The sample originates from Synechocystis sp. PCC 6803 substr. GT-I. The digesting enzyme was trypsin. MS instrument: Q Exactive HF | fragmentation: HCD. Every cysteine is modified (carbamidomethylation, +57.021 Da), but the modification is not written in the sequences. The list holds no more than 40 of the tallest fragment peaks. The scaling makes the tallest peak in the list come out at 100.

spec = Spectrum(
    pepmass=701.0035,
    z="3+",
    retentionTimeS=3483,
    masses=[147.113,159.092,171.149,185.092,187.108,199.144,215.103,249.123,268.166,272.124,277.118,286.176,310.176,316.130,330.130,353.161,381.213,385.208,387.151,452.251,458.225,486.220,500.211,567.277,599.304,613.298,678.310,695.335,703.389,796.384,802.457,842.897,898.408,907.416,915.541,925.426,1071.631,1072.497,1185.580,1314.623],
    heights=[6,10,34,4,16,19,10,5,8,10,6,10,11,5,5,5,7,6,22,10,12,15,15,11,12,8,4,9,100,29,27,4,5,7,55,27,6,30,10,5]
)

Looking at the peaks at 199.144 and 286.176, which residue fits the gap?
The interval measures 87.032 and matches serine (S), residue mass 87.032.

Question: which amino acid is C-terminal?
The residue is lysine (K).

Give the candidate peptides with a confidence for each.
VVSMPSWELFETQDAAYK (confidence 99%)

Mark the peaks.
147.113 = y1, 159.092 = Imm-W, 171.149 = a2, 185.092 = internal PS, 187.108 = internal VS, 199.144 = b2, 249.123 = internal FE-CO, 268.166 = b3-H2O, 277.118 = internal FE, 286.176 = b3, 310.176 = y2, 316.130 = internal WE, 381.213 = y3, 452.251 = y4, 500.211 = internal PSWE, 567.277 = y5, 613.298 = internal PSWEL, 678.310 = y6-NH3, 695.335 = y6, 796.384 = y7, 842.897 = y14++, 898.408 = b8-H2O, 907.416 = y8-H2O, 925.426 = y8, 1072.497 = y9, 1185.580 = y10, 1314.623 = y11

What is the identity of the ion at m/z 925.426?
Ion y8 is the peak at m/z 925.426: the last 8 residues (ETQDAAYK), charge 1+.

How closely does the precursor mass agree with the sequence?
Error +0.6 ppm vs. calculated m/z 701.0031.